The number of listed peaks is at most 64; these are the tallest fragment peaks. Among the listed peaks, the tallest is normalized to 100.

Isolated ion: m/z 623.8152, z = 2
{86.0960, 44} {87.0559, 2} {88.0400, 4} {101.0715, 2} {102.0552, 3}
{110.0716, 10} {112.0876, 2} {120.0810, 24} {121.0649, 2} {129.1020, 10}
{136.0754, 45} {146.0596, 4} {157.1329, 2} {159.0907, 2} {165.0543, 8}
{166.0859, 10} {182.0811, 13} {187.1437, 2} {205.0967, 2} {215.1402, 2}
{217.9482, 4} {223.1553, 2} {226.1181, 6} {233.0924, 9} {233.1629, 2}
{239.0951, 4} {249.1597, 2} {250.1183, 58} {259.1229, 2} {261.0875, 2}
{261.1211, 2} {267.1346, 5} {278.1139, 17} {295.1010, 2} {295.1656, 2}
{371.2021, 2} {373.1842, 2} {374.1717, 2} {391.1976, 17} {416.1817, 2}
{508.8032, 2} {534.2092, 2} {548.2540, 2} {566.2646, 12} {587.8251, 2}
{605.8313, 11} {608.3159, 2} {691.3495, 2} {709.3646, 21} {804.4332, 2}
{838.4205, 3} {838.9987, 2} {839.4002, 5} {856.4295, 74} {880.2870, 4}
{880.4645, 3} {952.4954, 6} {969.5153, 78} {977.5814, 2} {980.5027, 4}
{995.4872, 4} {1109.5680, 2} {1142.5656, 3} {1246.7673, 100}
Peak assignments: 166.0859 (y1 +F), 267.1346 (y2 +T), 608.3159 (y5 +RGQ), 709.3646 (y6 +T), 856.4295 (y7 +F), 969.5153 (y8 +L), 278.1139 (b2 +NY), 391.1976 (b3 +L), 980.5027 (b8), 691.3495 (y6-H2O), 838.4205 (y7-H2O), 839.4002 (y7-NH3), 952.4954 (y8-NH3), 261.0875 (b2-NH3), 373.1842 (b3-H2O), 374.1717 (b3-NH3), 87.0559 (a1), 250.1183 (a2), 86.0960 (immonium L/I), 101.0715 (immonium Q), 112.0876 (immonium R-NH3), 120.0810 (immonium F), 136.0754 (immonium Y)
Best candidate: NYLFTRGQTF
Reliability: 0.99
Modified residues: none
Elemental formula: C58H83N15O16
Theoretical neutral mass: 1245.6142 Da
Error: +1.3 ppm
Bonds covered: 6 of 9
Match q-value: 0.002
Protein's organism: Homo sapiens
Measured neutral mass: 1245.616 Da
Residues whose order the peaks leave open: N1-Y2, R6-Q8

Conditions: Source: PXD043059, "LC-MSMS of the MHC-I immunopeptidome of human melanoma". The sample material stems from Homo sapiens. Sample conditions: extract: MHC class I immunoprecipitated peptides. The peptides were measured without protease digestion. MS used: orbitrap.